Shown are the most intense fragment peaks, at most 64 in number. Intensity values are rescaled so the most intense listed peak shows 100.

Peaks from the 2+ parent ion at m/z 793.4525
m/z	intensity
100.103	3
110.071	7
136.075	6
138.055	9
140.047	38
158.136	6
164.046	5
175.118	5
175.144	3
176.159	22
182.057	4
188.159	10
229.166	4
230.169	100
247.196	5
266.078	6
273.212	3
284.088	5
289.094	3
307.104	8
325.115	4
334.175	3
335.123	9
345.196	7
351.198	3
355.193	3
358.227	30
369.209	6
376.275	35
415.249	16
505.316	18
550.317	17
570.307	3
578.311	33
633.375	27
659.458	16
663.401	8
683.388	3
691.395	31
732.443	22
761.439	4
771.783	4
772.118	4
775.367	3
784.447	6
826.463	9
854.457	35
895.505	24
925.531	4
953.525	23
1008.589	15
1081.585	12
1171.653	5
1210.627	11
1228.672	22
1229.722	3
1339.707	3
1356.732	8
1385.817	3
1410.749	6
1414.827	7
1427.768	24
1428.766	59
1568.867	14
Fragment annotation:
376.275  y1+
505.316  y2+
633.375  y3+
732.443  y4+
895.505  y5+
1008.589  y6+
1171.653  y7+
1228.672  y8+
358.227  b1+
415.249  b2+
578.311  b3+
691.395  b4+
854.457  b5+
953.525  b6+
1081.585  b7+
1210.627  b8+
550.317  a3+
663.401  a4+
826.463  a5+
925.531  a6+
784.447  precursor-H2O++
334.175  int. GYL
136.075  immonium Y
230.169  whole tag
ID: (+229.16)-QGYLYVQEK(+229.16)
Confidence: 99%
Monoisotopic mass: 1584.8917 Da
Matched intensity: 60%
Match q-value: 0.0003
From protein: Rho GTPase-activating protein 26 (NEMVEDRAFT_v1g201260, A7RS04)
Position in protein: 271-279
Neutral mass: 1584.890 Da
Stretches of unproven order: none

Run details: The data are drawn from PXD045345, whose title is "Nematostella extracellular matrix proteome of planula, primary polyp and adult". Taxon: Nematostella vectensis. Sample details: material: decellularized mesoglea (extracellular matrix). The digesting enzyme was trypsin. The instrument used was Q Exactive.